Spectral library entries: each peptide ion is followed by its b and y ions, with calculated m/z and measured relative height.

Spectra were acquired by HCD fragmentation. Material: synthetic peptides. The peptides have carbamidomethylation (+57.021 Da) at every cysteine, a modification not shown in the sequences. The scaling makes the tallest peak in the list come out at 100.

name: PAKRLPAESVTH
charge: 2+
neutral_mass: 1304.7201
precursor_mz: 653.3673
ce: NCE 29
156.077 100.0 y1
169.097 2.0 b2
257.124 59.0 y2
297.192 1.0 b3
356.193 4.0 y3
432.259 2.0 b8^2+
443.225 10.0 y4
453.293 4.0 b4
475.775 10.0 b9^2+
525.309 13.0 b10^2+
566.377 6.0 b5
569.322 3.0 y10^2+
572.267 2.0 y5
575.833 21.0 b11^2+
604.841 3.0 y11^2+
663.430 1.0 b6
734.467 3.0 b7
740.357 5.0 y7
853.441 2.0 y8
863.510 9.0 b8
950.542 5.0 b9
1009.543 1.0 y9
1049.610 27.0 b10
1150.658 30.0 b11
//

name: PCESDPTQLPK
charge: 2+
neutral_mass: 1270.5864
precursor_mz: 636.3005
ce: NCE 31
147.113 17.0 y1
244.166 100.0 y2
258.091 59.0 b2
357.250 21.0 y3
387.133 26.0 b3
474.165 8.0 b4
485.308 3.0 y4
586.356 3.0 y5
587.774 17.0 y10^2+
589.192 71.0 b5
683.409 85.0 y6
787.293 5.0 b7
798.436 12.0 y7
885.468 35.0 y8
915.351 20.0 b8
1014.510 49.0 y9
1028.435 18.0 b9
1174.541 34.0 y10
//

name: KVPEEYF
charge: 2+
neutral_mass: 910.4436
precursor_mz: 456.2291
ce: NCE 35
166.086 100.0 y1
228.171 8.0 b2
325.223 1.0 b3
329.150 13.0 y2
454.266 5.0 b4
583.309 13.0 b5
684.288 3.0 y5
746.372 4.0 b6
//

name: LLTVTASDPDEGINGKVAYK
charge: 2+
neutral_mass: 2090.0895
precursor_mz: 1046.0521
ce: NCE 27
147.113 3.0 y1
227.175 13.0 b2
310.176 12.0 y2
328.223 24.0 b3
381.213 16.0 y3
427.292 7.0 b4
480.282 14.0 y4
528.339 9.0 b5
599.376 10.0 b6
645.838 5.0 y12^2+
665.398 6.0 y6
686.408 3.0 b7
746.868 3.0 y14^2+
779.441 11.0 y7
782.386 7.0 y15^2+
801.435 25.0 b8
832.910 15.0 y16^2+
882.444 10.0 y17^2+
932.968 23.0 y18^2+
949.547 11.0 y9
972.999 1.0 b19^2+
989.510 4.0 y19^2+
1013.515 5.0 b10
1078.589 13.0 y10
1193.616 3.0 y11
1290.669 100.0 y12
1312.663 2.0 b13
1405.696 19.0 y13
1492.728 33.0 y14
1563.765 23.0 y15
1664.813 22.0 y16
1710.891 6.0 b17
1763.881 3.0 y17
1781.928 3.0 b18
1864.929 2.0 y18
//

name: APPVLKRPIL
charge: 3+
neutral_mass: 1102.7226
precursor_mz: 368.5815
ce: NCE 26
132.102 4.0 y1
169.097 8.0 b2
342.239 1.0 y3
370.263 2.0 y6^2+
419.797 6.0 y7^2+
468.324 100.0 y8^2+
498.340 4.0 y4
516.850 71.0 y9^2+
626.435 9.0 y5
739.519 23.0 y6
838.587 6.0 y7
935.640 3.0 y8
//

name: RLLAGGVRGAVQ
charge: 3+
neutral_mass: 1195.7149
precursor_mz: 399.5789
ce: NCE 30
147.076 52.0 y1
246.145 3.0 y2
270.192 3.0 b2
383.277 11.0 b3
412.267 9.0 b8^2+
440.777 16.0 b9^2+
454.314 5.0 b4
476.296 100.0 b10^2+
511.335 2.0 b5
525.830 80.0 b11^2+
530.305 2.0 y5
568.357 5.0 b6
667.425 2.0 b7
743.416 2.0 y8
951.585 1.0 b10
//

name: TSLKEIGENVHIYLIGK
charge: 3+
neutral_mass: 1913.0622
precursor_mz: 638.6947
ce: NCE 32
147.113 30.0 y1
189.087 27.0 b2
204.134 100.0 y2
302.171 3.0 b3
317.218 32.0 y3
422.258 32.0 y7^2+
430.302 11.0 y4
471.792 6.0 y8^2+
486.753 5.0 b9^2+
528.814 8.0 y9^2+
536.288 3.0 b10^2+
559.309 17.0 b5
593.366 32.0 y5
604.817 48.0 b11^2+
621.846 27.0 y11^2+
661.359 30.0 b12^2+
672.393 9.0 b6
678.388 21.0 y12^2+
706.450 28.0 y6
729.414 7.0 b7
742.891 51.0 b13^2+
799.433 22.0 b14^2+
806.956 21.0 y14^2+
843.509 27.0 y7
855.975 3.0 b15^2+
858.457 7.0 b8
863.499 6.0 y15^2+
884.486 2.0 b16^2+
942.577 3.0 y8
972.500 10.0 b9
1056.620 4.0 y9
1071.568 12.0 b10
1185.663 2.0 y10
1242.684 6.0 y11
1355.768 1.0 y12
1484.811 2.0 y13
//

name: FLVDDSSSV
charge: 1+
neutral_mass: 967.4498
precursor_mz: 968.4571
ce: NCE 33
118.086 1.0 y1
205.118 9.0 y2
261.160 100.0 b2
292.150 4.0 y3
360.228 10.0 b3
379.182 2.0 y4
475.255 13.0 b4
590.282 8.0 b5
609.236 2.0 y6
677.314 3.0 b6
708.305 1.0 y7
//

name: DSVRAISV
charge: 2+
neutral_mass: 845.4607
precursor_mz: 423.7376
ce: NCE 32
118.086 72.0 y1
203.066 14.0 b2
205.118 100.0 y2
229.622 4.0 b4^2+
265.140 8.0 b5^2+
458.236 38.0 b4
529.273 82.0 b5
545.341 27.0 y5
642.357 82.0 b6
644.409 39.0 y6
729.389 59.0 b7
731.441 4.0 y7
//